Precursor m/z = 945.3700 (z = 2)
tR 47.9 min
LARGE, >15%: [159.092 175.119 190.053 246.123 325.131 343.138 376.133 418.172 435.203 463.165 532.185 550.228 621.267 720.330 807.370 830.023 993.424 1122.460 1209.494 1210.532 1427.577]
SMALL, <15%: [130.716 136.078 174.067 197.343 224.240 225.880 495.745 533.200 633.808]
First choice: [Acetyl]-M[Oxidation]WSSMSEDASVADMER
Match confidence: 99%
Modifications: acetylation on the N-terminus and oxidation on M1
Calculated monoisotopic mass: 1888.7278 Da
From protein: Protein Mis18-alpha (MIS18A, Q9NYP9)
Location: 51-66
Neutral mass: 1888.725 Da
Order not fixed by the main ion series: S4-M5, D8-A9, M14-E15
Labelled peaks:
175.119 y1+
435.203 y3+
550.228 y4+
621.267 y5+
720.330 y6+
807.370 y7+
993.424 y9+
1122.460 y10+
1209.494 y11+
1427.577 y13+
190.053 b1+
376.133 b2+
463.165 b3+
418.172 y3-NH3+
533.200 y4-NH3+
532.185 b4-H2O+
159.092 W immonium

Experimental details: The sample material stems from Homo sapiens. Fragmented using HCD.